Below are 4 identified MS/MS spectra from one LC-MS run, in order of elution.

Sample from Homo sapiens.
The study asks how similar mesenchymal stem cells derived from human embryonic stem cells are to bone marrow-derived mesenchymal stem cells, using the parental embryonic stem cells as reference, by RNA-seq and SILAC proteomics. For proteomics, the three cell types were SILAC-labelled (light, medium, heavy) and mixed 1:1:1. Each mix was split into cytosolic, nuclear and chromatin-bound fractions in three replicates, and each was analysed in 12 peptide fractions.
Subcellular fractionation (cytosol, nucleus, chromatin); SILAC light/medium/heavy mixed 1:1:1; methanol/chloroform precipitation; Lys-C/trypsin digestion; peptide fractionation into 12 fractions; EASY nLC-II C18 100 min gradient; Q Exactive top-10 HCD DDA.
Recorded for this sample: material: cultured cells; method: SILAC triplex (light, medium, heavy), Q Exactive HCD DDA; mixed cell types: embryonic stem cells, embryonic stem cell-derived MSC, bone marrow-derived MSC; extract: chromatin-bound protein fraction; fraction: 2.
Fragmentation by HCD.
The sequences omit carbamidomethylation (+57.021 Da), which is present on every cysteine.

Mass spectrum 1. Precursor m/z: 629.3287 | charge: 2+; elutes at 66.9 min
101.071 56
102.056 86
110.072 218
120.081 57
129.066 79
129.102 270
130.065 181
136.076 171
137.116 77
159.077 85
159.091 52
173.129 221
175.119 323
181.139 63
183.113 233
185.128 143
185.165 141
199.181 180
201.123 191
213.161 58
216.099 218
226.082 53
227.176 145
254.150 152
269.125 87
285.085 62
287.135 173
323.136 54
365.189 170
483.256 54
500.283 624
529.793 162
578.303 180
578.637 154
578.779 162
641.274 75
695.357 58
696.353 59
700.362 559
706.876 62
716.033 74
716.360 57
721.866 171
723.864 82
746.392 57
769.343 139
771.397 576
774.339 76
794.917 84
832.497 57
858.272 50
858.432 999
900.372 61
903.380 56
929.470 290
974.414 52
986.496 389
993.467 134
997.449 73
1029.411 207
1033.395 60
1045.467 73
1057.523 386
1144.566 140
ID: LSAGASAAEPLDR, 99%
Modified residues: none
Source protein: Inositol 1,4,5-trisphosphate-gated calcium channel ITPR3 (ITPR3, Q14573)
Order not shown by the fragments: A8-E9, P10-D12
Peak annotations: 101.071 [internal AG-CO] | 102.056 [immonium E] | 129.066 [internal AG] | 159.077 [internal SA] | 173.129 [a2] | 175.119 [y1] | 183.113 [b2-H2O] | 201.123 [b2] | 216.099 [internal SAG] | 254.150 [b3-H2O] | 287.135 [internal SAGA] | 483.256 [y4-NH3] | 500.283 [y4] | 700.362 [y6] | 771.397 [y7] | 858.432 [y8] | 929.470 [y9] | 986.496 [y10] | 1057.523 [y11] | 1144.566 [y12]

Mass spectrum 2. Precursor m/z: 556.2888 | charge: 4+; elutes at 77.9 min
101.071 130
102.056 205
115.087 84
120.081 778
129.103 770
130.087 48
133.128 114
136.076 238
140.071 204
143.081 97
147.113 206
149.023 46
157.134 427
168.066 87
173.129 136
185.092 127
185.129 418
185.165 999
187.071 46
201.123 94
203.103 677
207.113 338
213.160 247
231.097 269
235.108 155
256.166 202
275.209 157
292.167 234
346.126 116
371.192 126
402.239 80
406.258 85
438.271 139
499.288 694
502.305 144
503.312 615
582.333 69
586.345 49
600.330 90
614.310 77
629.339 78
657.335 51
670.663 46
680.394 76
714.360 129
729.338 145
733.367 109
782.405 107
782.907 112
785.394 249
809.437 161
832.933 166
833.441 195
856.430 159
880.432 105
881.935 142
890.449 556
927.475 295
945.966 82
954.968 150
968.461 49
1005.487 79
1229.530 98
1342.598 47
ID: LVTEDTGVRNEAQEEIYKK, 99%
Modified residues: none
Source protein: Nucleolar GTP-binding protein 2 (GNL2, Q13823)
Order not shown by the fragments: L1-V2, G7-Q13, E15-I16
Peak annotations: 101.071 [immonium Q] | 102.056 [immonium E] | 129.103 [y1-H2O] | 130.087 [y1-NH3] | 136.076 [immonium Y] | 147.113 [y1] | 185.165 [a2] | 213.160 [b2] | 275.209 [y2] | 346.126 [internal TED] | 438.271 [y3] | 670.663 [y17³⁺] | 680.394 [y5] | 782.405 [y13²⁺] | 782.907 [y13²⁺ M+1] | 809.437 [y6] | 832.933 [y14²⁺] | 833.441 [y14²⁺ M+1] | 881.935 [y15-NH3²⁺] | 890.449 [y15²⁺] | 945.966 [y16-H2O²⁺] | 954.968 [y16²⁺] | 1005.487 [y17²⁺]

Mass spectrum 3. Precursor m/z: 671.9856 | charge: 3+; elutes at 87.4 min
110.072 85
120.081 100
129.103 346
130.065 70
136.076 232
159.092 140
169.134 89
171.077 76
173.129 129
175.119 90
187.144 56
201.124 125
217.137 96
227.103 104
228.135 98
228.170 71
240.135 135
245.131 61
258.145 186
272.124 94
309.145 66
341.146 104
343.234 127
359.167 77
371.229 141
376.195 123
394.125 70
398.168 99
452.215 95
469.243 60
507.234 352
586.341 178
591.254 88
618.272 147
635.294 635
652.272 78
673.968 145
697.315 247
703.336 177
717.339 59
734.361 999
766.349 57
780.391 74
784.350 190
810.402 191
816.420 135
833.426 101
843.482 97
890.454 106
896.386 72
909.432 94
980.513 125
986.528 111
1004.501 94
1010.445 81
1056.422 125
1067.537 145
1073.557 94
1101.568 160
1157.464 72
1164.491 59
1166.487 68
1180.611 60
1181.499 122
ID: VKYDDYPENGVVQMNSR, 98%
Modified residues: none
Source protein: E3 ubiquitin-protein ligase UHRF1 (UHRF1, Q96T88)
Order not shown by the fragments: V1-K2, Y3-Y6, P7-E8, N15-S16
Peak annotations: 136.076 [immonium Y] | 175.119 [y1] | 227.103 [internal PE] | 228.135 [internal VQ] | 228.170 [b2] | 309.145 [y5-H2O²⁺] | 341.146 [internal PEN] | 359.167 [y3-NH3] | 376.195 [y3] | 394.125 [internal YDD] | 398.168 [internal PENG] | 507.234 [y4] | 591.254 [b10²⁺] | 618.272 [y5-NH3] | 635.294 [y5] | 717.339 [y6-NH3] | 734.361 [y6] | 766.349 [b6-H2O] | 784.350 [b6] | 833.426 [y7] | 890.454 [y8] | 1004.501 [y9] | 1010.445 [b8] | 1164.491 [b10-NH3] | 1181.499 [b10]

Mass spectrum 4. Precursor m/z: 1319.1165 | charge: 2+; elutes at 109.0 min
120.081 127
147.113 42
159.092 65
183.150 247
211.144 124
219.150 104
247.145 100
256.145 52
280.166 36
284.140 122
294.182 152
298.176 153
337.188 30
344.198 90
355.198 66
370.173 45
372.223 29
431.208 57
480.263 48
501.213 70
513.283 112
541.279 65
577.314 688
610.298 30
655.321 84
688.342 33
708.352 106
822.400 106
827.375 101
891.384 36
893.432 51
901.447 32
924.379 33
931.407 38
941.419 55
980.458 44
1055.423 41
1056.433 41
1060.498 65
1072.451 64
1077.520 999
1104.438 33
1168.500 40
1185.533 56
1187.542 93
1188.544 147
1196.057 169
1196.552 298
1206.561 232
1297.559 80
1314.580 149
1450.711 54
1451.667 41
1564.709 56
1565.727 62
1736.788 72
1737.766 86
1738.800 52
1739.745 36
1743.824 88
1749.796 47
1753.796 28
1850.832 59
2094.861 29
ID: FVPISGWNGDNMLEPSANMPWFK, 99%
Modified residues: none
Order not shown by the fragments: F1-V2, I4-W7, G9-D10, M12-L13
Peak annotations: 120.081 [immonium F] | 147.113 [y1] | 159.092 [immonium W] | 183.150 [internal PI-CO] | 211.144 [internal PI] | 219.150 [a2] | 247.145 [b2] | 256.145 [internal PW-CO] | 280.166 [internal PIS-H2O] | 284.140 [internal PW] | 294.182 [y2] | 298.176 [internal PIS] | 344.198 [b3] | 355.198 [internal PISG] | 370.173 [internal PSAN] | 431.208 [internal PWF] | 480.263 [y3] | 501.213 [internal PSANM] | 541.279 [internal PISGW] | 577.314 [y4] | 655.321 [internal PISGWN] | 708.352 [y5] | 822.400 [y6] | 893.432 [y7] | 901.447 [b8] | 980.458 [y8] | 1060.498 [y9-NH3] | 1077.520 [y9] | 1187.542 [b11] | 1188.544 [y10-H2O] | 1196.057 [y21²⁺] | 1196.552 [y21²⁺ M+1] | 1206.561 [y10] | 1450.711 [y12] | 1564.709 [y13] | 1736.788 [y15] | 1850.832 [y16]